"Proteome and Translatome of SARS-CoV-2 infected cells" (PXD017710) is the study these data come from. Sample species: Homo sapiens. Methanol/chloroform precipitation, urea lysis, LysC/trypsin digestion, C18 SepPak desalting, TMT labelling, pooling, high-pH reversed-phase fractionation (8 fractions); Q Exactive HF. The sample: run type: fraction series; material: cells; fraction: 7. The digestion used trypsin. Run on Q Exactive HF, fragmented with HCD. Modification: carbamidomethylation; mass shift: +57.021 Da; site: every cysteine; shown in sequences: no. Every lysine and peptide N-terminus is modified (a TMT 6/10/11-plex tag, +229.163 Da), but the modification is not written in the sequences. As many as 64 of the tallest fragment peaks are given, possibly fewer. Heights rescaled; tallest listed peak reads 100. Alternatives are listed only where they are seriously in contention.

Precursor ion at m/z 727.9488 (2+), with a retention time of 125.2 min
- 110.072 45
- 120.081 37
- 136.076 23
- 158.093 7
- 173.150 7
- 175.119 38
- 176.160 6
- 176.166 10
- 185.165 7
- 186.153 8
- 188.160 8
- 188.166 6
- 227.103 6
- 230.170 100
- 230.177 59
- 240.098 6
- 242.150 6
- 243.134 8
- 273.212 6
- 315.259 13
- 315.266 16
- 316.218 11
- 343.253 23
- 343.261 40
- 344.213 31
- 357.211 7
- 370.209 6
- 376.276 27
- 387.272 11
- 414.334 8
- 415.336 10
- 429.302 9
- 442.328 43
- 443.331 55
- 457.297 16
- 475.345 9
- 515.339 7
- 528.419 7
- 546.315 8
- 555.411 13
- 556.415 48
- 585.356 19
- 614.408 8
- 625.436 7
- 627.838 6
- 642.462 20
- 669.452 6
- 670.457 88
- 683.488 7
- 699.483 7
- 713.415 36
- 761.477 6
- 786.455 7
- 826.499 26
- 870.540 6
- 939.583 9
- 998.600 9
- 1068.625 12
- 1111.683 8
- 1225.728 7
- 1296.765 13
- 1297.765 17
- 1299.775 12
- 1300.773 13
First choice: NIQQLIELVR
Assignment confidence: firm, 99%
Monoisotopic mass: 1453.8820 Da
Explained intensity: 31%
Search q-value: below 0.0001
Organism: Homo sapiens
Measured neutral mass: 1453.883 Da
Annotated peaks:
m/z 230.170: tag ion
m/z 175.119: y1
m/z 713.415: b4
m/z 344.213: b1
m/z 826.499: b5
m/z 585.356: b3
m/z 457.297: b2
m/z 1068.625: b7
m/z 316.218: a1
m/z 387.272: y3
m/z 429.302: a2
m/z 998.600: y8
m/z 939.583: b6
m/z 1111.683: y9
m/z 158.093: y1-NH3
m/z 370.209: int. IQQ
m/z 870.540: y7